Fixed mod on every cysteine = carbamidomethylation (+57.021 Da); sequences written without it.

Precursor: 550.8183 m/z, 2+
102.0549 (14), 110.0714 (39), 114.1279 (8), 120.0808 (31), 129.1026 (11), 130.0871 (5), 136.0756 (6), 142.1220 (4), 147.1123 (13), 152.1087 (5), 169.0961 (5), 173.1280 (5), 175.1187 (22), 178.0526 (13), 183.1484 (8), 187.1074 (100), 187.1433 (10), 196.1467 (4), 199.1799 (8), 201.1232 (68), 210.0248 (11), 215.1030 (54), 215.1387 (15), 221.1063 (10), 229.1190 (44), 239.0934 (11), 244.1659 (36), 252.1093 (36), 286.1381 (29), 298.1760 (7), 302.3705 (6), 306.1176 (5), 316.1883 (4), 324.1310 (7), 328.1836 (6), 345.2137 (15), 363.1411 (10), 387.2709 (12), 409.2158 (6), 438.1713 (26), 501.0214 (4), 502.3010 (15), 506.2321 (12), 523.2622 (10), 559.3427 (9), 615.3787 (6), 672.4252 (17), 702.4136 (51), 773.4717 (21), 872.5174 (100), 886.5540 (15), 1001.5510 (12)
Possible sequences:
1. VEGLSLDLVR - confident
PTMs: none
Formula: C48H85N13O16
Calculated monoisotopic mass: 1099.6237 Da
Error: -1.5 ppm
Matched intensity: 38%
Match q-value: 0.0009
Annotation:
y8: 872.5174
a2: 201.1232
y6: 702.4136
b2: 229.1190
b3: 286.1381
y1: 175.1187
y4: 502.3010
imm(E): 102.0549
y3: 387.2709
y9: 1001.5510
int(DLV): 328.1836
y5: 615.3787

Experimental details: Digest: trypsin. Spectrometer: Orbitrap Fusion. Peaks come from MaxQuant's processed lists, in which most multiply charged fragments are given as 1+.